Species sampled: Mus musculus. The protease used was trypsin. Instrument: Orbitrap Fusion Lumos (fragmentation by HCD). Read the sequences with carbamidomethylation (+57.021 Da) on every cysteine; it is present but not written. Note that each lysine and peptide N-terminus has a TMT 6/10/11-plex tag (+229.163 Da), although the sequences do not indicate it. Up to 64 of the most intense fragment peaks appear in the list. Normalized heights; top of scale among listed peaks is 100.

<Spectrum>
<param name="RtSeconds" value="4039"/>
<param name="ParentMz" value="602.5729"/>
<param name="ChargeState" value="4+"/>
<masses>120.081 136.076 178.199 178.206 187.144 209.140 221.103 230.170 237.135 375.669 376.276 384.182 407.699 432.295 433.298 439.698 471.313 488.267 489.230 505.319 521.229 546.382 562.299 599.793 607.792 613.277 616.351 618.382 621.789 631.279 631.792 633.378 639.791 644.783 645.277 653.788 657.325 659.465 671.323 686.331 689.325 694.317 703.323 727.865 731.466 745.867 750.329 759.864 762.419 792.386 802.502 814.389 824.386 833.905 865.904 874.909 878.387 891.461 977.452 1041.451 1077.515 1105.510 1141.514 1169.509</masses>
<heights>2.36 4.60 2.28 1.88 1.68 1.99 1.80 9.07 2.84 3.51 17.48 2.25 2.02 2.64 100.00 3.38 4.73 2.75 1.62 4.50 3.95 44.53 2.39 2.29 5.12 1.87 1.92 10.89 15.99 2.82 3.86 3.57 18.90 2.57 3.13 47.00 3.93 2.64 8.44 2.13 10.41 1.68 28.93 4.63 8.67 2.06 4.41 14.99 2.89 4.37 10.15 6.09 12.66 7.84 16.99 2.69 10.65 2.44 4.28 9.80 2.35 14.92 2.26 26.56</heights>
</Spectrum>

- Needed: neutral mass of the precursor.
  From (m/z − 1.00728) × 4 we get 2406.262 Da.

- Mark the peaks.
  [(136.08, "immonium Y"), (209.14, "int(HV-CO)"), (230.17, "whole tag"), (237.14, "int(HV)"), (376.28, "y1"), (433.30, "y2"), (488.27, "b3"), (546.38, "y3"), (644.78, "b9-H2O 2+"), (645.28, "b9-NH3 2+"), (653.79, "b9 2+"), (659.47, "y4"), (686.33, "b5-CH4SO"), (694.32, "b10-H2O 2+"), (703.32, "b10 2+"), (750.33, "b5"), (759.86, "b11 2+"), (814.39, "b6-CH4SO"), (824.39, "b12 2+"), (865.90, "b13-H2O 2+"), (874.91, "b13 2+"), (878.39, "b6"), (977.45, "b7-CH4SO"), (1041.45, "b7"), (1105.51, "b8-CH4SO"), (1141.51, "a8"), (1169.51, "b8")]

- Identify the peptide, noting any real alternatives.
  GSNDM[+15.9949]QYQHVIETLIGK, probability 99%

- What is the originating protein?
  T-complex protein 1 subunit epsilon (Cct5, P80316), residues 497 to 513.